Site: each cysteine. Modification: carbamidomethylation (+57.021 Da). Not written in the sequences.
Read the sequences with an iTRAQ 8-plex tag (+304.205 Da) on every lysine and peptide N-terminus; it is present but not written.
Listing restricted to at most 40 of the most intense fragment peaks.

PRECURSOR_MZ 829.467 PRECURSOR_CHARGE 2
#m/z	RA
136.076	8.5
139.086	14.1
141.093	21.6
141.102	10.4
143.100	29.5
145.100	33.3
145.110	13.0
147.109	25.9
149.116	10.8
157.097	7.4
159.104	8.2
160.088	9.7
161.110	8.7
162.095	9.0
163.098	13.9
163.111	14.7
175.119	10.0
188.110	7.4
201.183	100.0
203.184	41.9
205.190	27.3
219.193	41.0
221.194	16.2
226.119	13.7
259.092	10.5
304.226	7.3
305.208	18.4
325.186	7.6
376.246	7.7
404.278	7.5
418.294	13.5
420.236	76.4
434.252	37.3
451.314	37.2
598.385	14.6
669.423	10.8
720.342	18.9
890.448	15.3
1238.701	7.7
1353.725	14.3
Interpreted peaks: 420.24 (b1) | 451.31 (y1) | 598.39 (y2) | 669.42 (y3) | 720.34 (b4) | 890.45 (b6) | 1238.70 (y9)
First choice: N(+0.98)GQDLGVAFK - very high
Molecular formula: C60[13C]14H120N18[15N]2O22
Calculated monoisotopic mass: 1656.9296 Da
Matched intensity: 23%
Protein: Heterogeneous nuclear ribonucleoprotein U (HNRNPU, Q00839)
Residues: 424-433
Order taken from the database: G2-D4, L5-G6

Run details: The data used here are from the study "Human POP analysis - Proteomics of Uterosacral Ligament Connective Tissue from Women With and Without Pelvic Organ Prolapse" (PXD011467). Organism of origin: Homo sapiens. Recorded for this sample: material: uterosacral ligament connective tissue. Digestion protease: trypsin. Source instrument: Q Exactive.